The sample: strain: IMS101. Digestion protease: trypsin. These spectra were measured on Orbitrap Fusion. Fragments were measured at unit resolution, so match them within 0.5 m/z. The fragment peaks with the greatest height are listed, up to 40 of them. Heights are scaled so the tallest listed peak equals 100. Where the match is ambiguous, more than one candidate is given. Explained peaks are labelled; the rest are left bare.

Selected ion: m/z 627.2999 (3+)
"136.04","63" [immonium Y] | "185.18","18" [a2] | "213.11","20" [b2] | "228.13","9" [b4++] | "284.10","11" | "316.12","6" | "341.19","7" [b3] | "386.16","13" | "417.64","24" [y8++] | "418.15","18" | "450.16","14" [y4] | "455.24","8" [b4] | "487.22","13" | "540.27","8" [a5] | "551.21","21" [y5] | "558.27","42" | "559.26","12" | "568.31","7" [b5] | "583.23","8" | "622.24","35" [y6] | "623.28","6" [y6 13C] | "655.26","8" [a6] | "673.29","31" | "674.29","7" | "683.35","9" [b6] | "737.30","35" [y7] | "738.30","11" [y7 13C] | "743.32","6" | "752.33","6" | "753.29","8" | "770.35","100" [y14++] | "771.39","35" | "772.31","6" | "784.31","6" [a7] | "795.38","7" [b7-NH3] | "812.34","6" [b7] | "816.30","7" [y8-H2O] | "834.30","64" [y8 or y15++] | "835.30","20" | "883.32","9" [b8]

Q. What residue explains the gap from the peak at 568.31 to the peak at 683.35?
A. Measured gap 115.04 versus residue mass 115.03: a match to aspartate (D).

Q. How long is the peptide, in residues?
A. Peptide length = 17 residues.

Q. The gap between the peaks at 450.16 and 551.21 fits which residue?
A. A residue mass of 101.05, that of threonine (T), matches the observed gap of 101.05.

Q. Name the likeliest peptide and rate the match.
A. LVQNLDEAYPDATGAM(+15.99)R
Estimated probability: 99%